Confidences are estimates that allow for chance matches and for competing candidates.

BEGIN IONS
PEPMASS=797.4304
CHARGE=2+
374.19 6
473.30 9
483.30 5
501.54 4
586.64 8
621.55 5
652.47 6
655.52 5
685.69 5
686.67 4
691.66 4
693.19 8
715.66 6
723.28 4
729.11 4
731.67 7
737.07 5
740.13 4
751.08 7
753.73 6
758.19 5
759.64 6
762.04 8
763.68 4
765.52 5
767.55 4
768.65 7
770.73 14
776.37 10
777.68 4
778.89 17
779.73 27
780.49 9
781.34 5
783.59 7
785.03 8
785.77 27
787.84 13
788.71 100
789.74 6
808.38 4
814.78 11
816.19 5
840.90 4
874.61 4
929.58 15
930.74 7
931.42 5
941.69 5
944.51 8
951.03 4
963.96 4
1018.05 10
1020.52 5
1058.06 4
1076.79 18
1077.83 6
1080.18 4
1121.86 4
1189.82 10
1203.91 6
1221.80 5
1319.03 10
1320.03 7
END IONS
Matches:
1. QFEIFDVELVQVK: confident, 99%
Mods: none
Elemental formula: C75H116N16O22
Precursor error: +0.8 ppm
Measured neutral mass: 1592.846 Da
Annotated peaks: {"y3": 374.19, "y4": 473.30, "b4-NH3": 501.54, "y5": 586.64, "y6": 715.66, "p-H2O 2+": 788.71, "y7": 814.78, "y8": 929.58, "y8 isotope": 930.74, "y9": 1076.79, "y9 isotope": 1077.83, "b9": 1121.86, "y10": 1189.82, "y11": 1319.03, "y11 isotope": 1320.03}

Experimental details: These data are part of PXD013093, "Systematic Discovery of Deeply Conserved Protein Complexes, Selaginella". This sample is of Selaginella moellendorffii origin. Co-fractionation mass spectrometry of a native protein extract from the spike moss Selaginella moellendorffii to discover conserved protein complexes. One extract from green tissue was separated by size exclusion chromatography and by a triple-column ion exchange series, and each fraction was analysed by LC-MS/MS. Recorded for this sample: run type: fraction series; material: green tissue; extract: native protein extract, size exclusion chromatography; fraction: SEC fraction 33. The digesting enzyme was trypsin. The spectra were recorded on Orbitrap Fusion Lumos. Fragment m/z values are accurate only to about 0.5.